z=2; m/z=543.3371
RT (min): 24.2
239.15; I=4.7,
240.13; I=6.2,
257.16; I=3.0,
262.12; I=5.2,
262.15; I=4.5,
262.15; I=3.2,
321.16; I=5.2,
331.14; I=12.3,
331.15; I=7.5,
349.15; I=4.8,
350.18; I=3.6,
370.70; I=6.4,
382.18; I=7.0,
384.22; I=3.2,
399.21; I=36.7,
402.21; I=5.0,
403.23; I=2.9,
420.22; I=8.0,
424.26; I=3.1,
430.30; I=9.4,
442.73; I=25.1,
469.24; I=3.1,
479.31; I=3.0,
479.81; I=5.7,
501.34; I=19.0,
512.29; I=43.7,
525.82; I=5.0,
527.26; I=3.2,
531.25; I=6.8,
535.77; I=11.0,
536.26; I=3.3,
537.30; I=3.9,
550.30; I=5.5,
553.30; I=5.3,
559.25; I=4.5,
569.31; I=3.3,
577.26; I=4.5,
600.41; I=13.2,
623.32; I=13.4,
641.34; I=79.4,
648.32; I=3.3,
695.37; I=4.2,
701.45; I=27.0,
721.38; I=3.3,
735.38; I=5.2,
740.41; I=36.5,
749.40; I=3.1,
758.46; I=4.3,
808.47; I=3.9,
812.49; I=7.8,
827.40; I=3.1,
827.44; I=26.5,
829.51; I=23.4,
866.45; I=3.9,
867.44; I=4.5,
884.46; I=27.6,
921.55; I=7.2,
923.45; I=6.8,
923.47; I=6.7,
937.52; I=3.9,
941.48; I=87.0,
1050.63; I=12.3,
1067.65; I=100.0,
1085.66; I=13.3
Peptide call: QKQTVAGLLK, 99%
Modified residues: none
Elemental formula: C48H88N14O14
Error: -0.7 ppm
Source protein: Multicopper oxidase PcoA (CCNA_01015, A0A0H3C598)
Protein's organism: Caulobacter vibrioides
Order not fixed by the main ion series: G7-K10
Peaks accounted for: 239.15 = b2-H2O; 257.16 = b2; 430.30 = y4; 469.24 = b4-NH3; 479.31 = y9²⁺; 501.34 = y5; 600.41 = y6; 695.37 = b7-H2O; 701.45 = y7; 808.47 = b8-H2O; 812.49 = y8-NH3; 829.51 = y8; 921.55 = b9-H2O; 1085.66 = precursor

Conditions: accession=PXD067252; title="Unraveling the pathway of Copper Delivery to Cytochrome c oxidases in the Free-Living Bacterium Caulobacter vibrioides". The sample comes from Caulobacter vibrioides NA1000. The protease used was trypsin. MS/MS acquired on timsTOF Pro.